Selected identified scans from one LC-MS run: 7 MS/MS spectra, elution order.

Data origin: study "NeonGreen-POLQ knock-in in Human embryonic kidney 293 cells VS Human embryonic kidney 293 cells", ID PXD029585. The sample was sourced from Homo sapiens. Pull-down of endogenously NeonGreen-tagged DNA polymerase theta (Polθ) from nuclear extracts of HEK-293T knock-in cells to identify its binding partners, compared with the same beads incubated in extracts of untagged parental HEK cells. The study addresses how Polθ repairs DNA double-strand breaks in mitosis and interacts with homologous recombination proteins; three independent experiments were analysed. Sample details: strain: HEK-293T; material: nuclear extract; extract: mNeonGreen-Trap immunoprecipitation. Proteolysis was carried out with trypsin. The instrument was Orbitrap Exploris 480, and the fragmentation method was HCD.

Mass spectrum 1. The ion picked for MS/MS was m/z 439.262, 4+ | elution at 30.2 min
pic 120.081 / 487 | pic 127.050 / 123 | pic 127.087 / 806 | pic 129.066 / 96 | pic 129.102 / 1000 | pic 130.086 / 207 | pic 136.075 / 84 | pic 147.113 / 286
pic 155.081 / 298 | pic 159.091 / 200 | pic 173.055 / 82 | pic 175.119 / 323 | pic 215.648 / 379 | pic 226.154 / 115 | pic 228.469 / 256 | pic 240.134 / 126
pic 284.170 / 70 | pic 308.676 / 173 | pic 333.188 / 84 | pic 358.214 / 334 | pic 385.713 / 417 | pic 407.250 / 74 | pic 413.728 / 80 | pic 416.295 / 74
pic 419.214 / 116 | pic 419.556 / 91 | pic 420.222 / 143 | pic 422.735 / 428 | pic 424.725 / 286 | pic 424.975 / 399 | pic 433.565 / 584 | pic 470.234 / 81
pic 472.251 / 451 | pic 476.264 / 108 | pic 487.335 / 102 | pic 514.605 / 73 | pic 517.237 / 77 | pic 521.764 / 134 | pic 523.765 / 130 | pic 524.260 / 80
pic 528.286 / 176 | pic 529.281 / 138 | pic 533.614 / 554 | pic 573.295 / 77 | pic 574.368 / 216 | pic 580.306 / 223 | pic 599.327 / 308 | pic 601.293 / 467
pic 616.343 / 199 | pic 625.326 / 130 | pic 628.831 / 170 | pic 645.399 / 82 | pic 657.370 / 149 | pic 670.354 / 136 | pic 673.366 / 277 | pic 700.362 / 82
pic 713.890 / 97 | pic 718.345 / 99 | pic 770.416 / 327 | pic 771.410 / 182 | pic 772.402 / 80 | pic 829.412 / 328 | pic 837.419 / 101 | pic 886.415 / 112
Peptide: EKLPRPLTSSASAIRK (90%)
Fragment annotation:
m/z 147.113: y1
m/z 416.295: y3
m/z 487.335: y4
m/z 574.368: y5
m/z 645.399: y6
m/z 129.102: y1-H2O
m/z 130.086: y1-NH3
m/z 358.214: y7-NH3 2+
m/z 240.134: b2-H2O
Probably mixed in: GPGDSTRPSKPGPVSWK (4+), giving b2 155.081, y3 420.222, y5 616.343, y6 673.366, y7 770.416

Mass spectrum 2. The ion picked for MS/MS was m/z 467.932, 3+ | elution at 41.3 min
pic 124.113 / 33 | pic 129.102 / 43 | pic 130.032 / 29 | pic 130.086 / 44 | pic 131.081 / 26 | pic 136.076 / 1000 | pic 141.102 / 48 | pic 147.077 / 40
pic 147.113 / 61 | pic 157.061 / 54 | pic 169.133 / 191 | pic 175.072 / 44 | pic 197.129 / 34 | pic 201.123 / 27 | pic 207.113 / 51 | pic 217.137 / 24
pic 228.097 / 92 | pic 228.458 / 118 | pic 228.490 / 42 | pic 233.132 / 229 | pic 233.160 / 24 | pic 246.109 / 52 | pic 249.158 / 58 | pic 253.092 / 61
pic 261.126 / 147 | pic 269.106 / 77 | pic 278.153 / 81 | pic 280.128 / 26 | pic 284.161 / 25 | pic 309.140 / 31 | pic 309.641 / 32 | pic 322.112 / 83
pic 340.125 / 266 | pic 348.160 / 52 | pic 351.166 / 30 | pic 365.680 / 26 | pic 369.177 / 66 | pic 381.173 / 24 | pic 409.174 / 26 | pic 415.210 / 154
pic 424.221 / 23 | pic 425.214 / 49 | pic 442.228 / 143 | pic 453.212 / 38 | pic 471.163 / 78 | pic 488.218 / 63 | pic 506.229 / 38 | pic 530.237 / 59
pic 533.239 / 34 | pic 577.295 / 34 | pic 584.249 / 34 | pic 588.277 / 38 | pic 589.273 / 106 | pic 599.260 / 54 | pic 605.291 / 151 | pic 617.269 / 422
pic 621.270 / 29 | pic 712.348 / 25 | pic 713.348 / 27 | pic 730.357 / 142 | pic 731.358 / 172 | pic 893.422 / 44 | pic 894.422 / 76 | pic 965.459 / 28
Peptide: QEMVIEVKAIGGK (85%)
Fragment annotation:
m/z 147.113: y1
m/z 131.081: y3 2+
m/z 488.218: b4
m/z 730.357: b6
m/z 129.102: y1-H2O
m/z 130.086: y1-NH3
Probably mixed in: M(+15.99)LSSAYISDHMK (3+), giving b2 261.126, y2 278.153, b3 348.160, y3 415.210, b5 506.229, y4 530.237, y5 617.269, y7 893.422

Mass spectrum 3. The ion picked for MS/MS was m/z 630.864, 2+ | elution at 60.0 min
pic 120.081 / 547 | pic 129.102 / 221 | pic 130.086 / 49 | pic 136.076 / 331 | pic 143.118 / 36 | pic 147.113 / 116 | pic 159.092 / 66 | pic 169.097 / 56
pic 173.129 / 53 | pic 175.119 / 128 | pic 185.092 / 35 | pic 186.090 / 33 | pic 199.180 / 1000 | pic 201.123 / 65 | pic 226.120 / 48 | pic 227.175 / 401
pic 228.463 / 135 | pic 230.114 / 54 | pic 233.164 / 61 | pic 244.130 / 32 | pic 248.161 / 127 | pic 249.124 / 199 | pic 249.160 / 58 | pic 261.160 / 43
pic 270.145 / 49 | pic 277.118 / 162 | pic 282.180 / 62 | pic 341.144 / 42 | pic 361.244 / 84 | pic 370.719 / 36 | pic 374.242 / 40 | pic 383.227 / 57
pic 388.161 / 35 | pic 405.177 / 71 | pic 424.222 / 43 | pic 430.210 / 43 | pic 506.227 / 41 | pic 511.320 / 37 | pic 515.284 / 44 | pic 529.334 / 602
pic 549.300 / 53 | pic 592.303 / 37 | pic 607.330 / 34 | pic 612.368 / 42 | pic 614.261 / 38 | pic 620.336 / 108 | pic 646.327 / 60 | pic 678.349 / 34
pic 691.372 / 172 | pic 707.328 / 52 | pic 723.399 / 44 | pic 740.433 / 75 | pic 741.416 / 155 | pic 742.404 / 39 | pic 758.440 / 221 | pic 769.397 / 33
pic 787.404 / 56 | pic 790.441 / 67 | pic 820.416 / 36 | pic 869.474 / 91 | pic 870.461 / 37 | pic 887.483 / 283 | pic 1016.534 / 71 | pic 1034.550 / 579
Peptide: LIFEQTPALTK (99%)
Fragment annotation:
m/z 147.113: y1
m/z 248.161: y2
m/z 361.244: y3
m/z 529.334: y5
m/z 758.440: y7
m/z 887.483: y8
m/z 1034.550: y9
m/z 227.175: b2
m/z 374.242: b3
m/z 129.102: y1-H2O
m/z 130.086: y1-NH3
m/z 511.320: y5-H2O
m/z 612.368: y6-H2O
m/z 740.433: y7-H2O
m/z 741.416: y7-NH3
m/z 370.719: y7-H2O 2+
m/z 869.474: y8-H2O
m/z 870.461: y8-NH3
m/z 1016.534: y9-H2O
m/z 199.180: a2
m/z 169.097: int(PA)
m/z 230.114: int(QT)
m/z 233.164: int(IF-CO)
m/z 249.124: int(FE-CO)
m/z 261.160: int(IF)
m/z 270.145: int(TPA)
m/z 277.118: int(FE)
m/z 282.180: int(PAL)
m/z 383.227: int(TPAL)
m/z 405.177: int(FEQ)
m/z 506.227: int(FEQT)
m/z 120.081: immonium F
Probably mixed in: IYSNSLPPSAAVAASSSLR (3+), giving y1 175.119, y5 549.300, y6 620.336, b6 678.349, y7 691.372, y8 790.441

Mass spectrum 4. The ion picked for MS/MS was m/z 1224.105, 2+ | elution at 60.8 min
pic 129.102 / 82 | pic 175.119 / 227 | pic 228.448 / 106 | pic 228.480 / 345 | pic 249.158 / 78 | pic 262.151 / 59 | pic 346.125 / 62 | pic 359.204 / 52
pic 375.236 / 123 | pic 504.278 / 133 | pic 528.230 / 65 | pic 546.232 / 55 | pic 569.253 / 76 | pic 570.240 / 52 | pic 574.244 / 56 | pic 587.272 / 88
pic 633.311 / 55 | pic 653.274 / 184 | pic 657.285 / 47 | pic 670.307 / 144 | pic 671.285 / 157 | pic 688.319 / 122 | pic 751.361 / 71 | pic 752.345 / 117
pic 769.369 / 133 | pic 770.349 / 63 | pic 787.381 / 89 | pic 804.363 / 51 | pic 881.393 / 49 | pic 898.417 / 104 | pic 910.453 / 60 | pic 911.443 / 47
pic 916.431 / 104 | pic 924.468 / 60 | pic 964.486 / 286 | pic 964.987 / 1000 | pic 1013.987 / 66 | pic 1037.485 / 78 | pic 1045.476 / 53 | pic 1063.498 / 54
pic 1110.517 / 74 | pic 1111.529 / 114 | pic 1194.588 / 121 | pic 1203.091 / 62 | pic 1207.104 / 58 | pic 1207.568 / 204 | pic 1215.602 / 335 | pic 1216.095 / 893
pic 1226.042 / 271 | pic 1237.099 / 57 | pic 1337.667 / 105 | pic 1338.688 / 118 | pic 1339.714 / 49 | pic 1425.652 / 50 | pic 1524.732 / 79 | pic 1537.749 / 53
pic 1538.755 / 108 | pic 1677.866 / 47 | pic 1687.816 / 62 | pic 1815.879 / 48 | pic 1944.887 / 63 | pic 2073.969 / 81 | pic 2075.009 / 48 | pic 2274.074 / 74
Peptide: IYQDAYRAEWQVYKEEISR (99%)
Fragment annotation:
m/z 175.119: y1
m/z 262.151: y2
m/z 375.236: y3
m/z 504.278: y4
m/z 633.311: y5
m/z 924.468: y7
m/z 1337.667: y10
m/z 1537.749: y12
m/z 964.486: y15 2+
m/z 910.453: b7
m/z 1110.517: b9
m/z 574.244: b5-NH3
m/z 249.158: a2
m/z 1215.602: precursor-NH3 2+
m/z 1216.095: precursor-NH3 2+ iso1

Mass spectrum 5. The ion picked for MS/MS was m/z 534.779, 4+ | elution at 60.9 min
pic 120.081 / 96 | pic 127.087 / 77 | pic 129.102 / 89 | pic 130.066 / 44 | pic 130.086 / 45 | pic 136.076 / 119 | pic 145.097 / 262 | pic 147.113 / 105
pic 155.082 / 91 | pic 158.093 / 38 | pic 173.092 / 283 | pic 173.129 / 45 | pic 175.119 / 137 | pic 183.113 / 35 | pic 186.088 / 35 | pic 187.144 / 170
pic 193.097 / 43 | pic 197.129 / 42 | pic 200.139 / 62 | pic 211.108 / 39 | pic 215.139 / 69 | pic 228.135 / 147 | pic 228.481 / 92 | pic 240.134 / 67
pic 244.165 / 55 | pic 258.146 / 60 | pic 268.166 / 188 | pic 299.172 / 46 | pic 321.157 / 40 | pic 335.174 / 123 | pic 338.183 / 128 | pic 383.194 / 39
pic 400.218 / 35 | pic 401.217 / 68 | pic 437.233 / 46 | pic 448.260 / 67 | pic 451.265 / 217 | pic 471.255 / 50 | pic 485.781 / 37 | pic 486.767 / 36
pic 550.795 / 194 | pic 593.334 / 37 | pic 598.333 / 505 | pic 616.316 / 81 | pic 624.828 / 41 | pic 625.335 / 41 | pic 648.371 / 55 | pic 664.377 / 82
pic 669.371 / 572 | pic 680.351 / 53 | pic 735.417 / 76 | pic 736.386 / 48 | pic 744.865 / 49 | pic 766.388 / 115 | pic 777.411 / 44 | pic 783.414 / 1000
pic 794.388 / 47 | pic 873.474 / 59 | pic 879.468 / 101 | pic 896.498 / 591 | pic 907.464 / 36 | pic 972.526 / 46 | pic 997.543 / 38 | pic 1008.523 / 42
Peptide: GTVIHEVHVQMQELSLGMK (99%)
Fragment annotation:
m/z 147.113: y1
m/z 335.174: y3
m/z 448.260: y4
m/z 648.371: y6
m/z 777.411: y7
m/z 258.146: b3
m/z 736.386: b7
m/z 437.233: b8 2+
m/z 972.526: b9
m/z 486.767: b9 2+
m/z 550.795: b10 2+
m/z 616.316: b11 2+
m/z 680.351: b12 2+
m/z 744.865: b13 2+
m/z 129.102: y1-H2O
m/z 130.086: y1-NH3
m/z 240.134: b3-H2O
Probably mixed in: ATLNAFLYR (2+), giving b2 173.092, y1 175.119, y2 338.183, b4 400.218, y3 451.265, b5 471.255, y4 598.333, y5 669.371, y6 783.414, y7 896.498, y8 997.543

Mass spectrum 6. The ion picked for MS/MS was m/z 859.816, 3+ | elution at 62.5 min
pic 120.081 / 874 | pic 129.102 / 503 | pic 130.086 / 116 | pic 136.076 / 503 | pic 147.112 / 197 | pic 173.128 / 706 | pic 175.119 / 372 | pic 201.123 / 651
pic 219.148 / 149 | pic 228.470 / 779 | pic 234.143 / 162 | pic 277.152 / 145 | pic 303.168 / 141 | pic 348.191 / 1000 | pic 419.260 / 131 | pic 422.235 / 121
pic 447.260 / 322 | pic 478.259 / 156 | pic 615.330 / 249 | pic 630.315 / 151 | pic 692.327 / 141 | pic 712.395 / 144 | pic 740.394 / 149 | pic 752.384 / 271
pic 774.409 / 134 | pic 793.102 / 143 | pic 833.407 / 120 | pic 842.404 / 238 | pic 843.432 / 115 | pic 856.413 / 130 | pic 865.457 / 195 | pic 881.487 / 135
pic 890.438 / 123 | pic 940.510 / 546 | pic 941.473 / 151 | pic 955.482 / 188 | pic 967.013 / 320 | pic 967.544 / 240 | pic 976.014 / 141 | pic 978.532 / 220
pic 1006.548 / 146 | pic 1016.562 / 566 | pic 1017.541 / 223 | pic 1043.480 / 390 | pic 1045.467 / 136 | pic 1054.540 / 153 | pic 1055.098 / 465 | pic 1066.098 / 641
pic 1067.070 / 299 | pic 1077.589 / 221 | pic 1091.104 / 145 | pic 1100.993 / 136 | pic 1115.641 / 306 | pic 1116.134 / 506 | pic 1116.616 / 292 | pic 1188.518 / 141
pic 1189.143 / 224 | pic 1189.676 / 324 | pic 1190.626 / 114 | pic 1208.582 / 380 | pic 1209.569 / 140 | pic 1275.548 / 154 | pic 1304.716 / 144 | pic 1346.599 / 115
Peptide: SLFVVVGDRGKDQVVILHHMLSK (90%)
Fragment annotation:
m/z 147.112: y1
m/z 234.143: y2
m/z 615.330: y5
m/z 752.384: y6
m/z 865.457: y7
m/z 967.013: y17 2+
m/z 1016.562: y18 2+
m/z 1066.098: y19 2+
m/z 1115.641: y20 2+
m/z 1189.143: y21 2+
m/z 201.123: b2
m/z 348.191: b3
m/z 447.260: b4
m/z 129.102: y1-H2O
m/z 130.086: y1-NH3
m/z 173.128: a2
m/z 120.081: immonium F
m/z 1116.134: y20 2+ iso1

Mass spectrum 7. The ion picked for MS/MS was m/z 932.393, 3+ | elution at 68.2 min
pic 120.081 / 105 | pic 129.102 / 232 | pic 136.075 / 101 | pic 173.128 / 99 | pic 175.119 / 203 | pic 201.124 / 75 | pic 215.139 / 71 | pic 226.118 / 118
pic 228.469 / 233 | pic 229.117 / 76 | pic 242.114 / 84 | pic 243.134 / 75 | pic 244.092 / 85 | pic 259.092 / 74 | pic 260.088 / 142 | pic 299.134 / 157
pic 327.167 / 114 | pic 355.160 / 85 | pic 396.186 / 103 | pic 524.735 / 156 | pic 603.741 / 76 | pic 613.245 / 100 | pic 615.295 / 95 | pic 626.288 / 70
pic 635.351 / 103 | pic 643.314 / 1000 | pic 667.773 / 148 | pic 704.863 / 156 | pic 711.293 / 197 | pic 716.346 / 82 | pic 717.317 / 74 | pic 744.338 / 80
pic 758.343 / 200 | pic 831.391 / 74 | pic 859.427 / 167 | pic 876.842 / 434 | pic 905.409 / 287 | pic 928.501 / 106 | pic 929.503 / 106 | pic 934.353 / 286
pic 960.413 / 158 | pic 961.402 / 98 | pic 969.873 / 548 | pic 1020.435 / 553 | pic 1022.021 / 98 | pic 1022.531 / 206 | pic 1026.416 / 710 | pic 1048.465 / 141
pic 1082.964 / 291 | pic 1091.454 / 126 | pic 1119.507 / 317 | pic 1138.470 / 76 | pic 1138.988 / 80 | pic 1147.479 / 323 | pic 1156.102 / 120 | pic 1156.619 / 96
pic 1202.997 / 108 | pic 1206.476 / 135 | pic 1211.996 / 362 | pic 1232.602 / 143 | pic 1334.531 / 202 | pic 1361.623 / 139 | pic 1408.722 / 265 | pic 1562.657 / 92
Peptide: GDSIEEILADSEDEEDNEEEERSR (90%)
Fragment annotation:
m/z 175.119: y1
m/z 1048.465: y8
m/z 524.735: y8 2+
m/z 711.293: y11 2+
m/z 876.842: y14 2+
m/z 934.353: y15 2+
m/z 969.873: y16 2+
m/z 1026.416: y17 2+
m/z 1082.964: y18 2+
m/z 1147.479: y19 2+
m/z 1211.996: y20 2+
m/z 260.088: b3
m/z 744.338: b7
m/z 1138.470: y19-H2O 2+
m/z 1202.997: y20-H2O 2+
m/z 355.160: b4-H2O
m/z 613.245: b6-H2O
m/z 716.346: a7